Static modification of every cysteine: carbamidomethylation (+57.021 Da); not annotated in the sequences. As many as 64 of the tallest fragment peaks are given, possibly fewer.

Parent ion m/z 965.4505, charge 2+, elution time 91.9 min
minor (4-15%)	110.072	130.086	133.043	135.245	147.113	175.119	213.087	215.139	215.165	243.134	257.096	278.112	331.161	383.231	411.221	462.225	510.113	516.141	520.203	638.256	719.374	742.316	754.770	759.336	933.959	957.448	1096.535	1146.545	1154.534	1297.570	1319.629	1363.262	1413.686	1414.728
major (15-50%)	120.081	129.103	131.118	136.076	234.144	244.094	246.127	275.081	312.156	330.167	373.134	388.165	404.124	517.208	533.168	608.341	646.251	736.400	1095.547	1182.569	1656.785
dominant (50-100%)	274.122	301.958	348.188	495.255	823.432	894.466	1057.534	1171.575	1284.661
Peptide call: ICNEELNYASQLFNSK (0.99)
PTMs: only the fixed ones
Matched intensity: 73%
Backbone bonds with an ion: 14 of 15
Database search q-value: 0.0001
Peak assignments: y1 147.113, y2 234.144, y3 348.188, y4 495.255, y5 608.341, y6 736.400, y7 823.432, y8 894.466, y9 1057.534, y10 1171.575, y11 1284.661, y14 1656.785, b2 274.122, b3 388.165, b4 517.208, b5 646.251, b6 759.336, y1-H2O 129.103, y1-NH3 130.086, y3-NH3 331.161, y6-NH3 719.374, a2 246.127, int EL-CO 215.139, int EL 243.134, int NE 244.094, int CN 275.081, int NY 278.112, int NEE 373.134, int CNE 404.124, int CNEE 533.168, imm. F 120.081, imm. C(cam) 133.043, imm. Y 136.076

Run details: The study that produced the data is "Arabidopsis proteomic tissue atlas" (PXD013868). The material is from Arabidopsis thaliana. Sample details: strain: Columbia-0; genotype: wild type. Digestion was done with trypsin. Spectra from Q Exactive HF, fragmentation method HCD.